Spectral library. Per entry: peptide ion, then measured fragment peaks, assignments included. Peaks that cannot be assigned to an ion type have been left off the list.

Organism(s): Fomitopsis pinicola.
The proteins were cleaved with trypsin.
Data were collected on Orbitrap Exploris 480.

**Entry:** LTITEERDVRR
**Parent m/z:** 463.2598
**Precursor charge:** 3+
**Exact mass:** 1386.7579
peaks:
(157.108 8) = y_1-H2O
(158.093 11) = y_1-NH3
(175.119 100) = y_1
(187.145 43) = a_2
(197.128 12) = b_2-H2O
(215.139 20) = b_2
(215.648 76) = y_3++
(342.695 8) = y_5-NH3++
(351.213 10) = y_5++
(430.293 10) = y_3
(521.773 9) = y_8-H2O++
(522.266 9) = y_8-NH3++
(530.776 41) = y_8++
(578.316 10) = y_9-H2O++
(578.810 25) = y_9-NH3++
(587.322 63) = y_9++
(628.842 24) = y_10-H2O++
(629.335 49) = y_10-NH3++
(637.843 75) = y_10++
(958.491 25) = b_8
Probability correct: 99%

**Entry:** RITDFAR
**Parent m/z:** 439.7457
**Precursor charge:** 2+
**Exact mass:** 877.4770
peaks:
(120.080 50) = imm F
(157.108 19) = y_1-H2O
(158.092 34) = y_1-NH3
(175.119 100) = y_1
(393.224 85) = y_3
(430.739 15) = p-H2O++
(431.235 63) = p-NH3++
(469.233 24) = b_4-NH3
(486.267 85) = b_4
(609.295 30) = y_5
(633.332 28) = b_5
(676.374 30) = a_6
(704.372 19) = b_6
(722.377 30) = y_6
Probability correct: 95%